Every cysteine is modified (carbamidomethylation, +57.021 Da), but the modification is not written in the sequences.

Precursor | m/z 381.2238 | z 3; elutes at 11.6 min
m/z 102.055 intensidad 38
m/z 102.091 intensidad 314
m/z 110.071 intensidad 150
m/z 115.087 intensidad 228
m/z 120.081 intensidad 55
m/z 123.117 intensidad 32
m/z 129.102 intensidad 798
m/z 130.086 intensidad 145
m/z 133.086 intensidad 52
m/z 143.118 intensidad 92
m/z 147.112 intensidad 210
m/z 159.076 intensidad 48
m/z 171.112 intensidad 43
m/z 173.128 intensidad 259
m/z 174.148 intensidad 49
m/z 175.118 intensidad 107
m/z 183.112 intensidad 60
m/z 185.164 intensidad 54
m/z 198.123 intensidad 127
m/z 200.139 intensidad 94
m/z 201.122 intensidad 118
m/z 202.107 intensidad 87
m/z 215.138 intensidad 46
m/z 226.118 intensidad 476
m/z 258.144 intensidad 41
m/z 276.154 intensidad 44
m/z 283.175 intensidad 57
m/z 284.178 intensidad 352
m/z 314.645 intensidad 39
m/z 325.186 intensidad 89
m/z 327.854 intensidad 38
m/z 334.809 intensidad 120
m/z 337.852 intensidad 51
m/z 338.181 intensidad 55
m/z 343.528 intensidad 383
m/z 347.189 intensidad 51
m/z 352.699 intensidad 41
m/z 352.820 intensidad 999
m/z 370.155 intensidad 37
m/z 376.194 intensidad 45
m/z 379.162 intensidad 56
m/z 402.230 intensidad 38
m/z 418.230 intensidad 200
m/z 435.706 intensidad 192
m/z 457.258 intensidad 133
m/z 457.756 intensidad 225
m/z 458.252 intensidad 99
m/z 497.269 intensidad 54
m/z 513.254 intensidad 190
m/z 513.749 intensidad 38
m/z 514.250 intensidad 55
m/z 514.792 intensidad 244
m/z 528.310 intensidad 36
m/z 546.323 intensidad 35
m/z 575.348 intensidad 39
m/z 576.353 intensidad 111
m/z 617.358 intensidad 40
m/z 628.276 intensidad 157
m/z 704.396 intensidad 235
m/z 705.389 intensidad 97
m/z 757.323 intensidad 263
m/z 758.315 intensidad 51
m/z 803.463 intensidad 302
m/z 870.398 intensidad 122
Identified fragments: {"y1+ +K": 147.112, "y2+ +E": 276.154, "y3+ +A": 347.189, "y4+ +A": 418.230, "y5+ +K": 546.323, "y6+ +A": 617.358, "y7+ +S": 704.396, "y7++": 352.699, "y8+ +V": 803.463, "y8++": 402.230, "y10++ +PQ": 514.792, "y10+++": 343.528, "y1-H2O+": 129.102, "y1-NH3+": 130.086, "y2-H2O+": 258.144, "y5-H2O+": 528.310, "y9-H2O++": 457.258, "y9-NH3++": 457.756, "internal PQV": 325.186, "Imm-E": 102.055}
Best hit: LPQVSAKAAEK
ID confidence: very strong, 99%
Matched intensity: 36% | Backbone bonds with an ion: 9 of 10 | From protein: A-kinase anchor protein 4 (AKAP4, Q5JQC9) | Residues: 804-814 | Precursor neutral mass: 1140.650 Da

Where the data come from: Sample: Homo sapiens. Recorded for this sample: material: ejaculated spermatozoa. The protease here was trypsin. The method of fragmentation was HCD.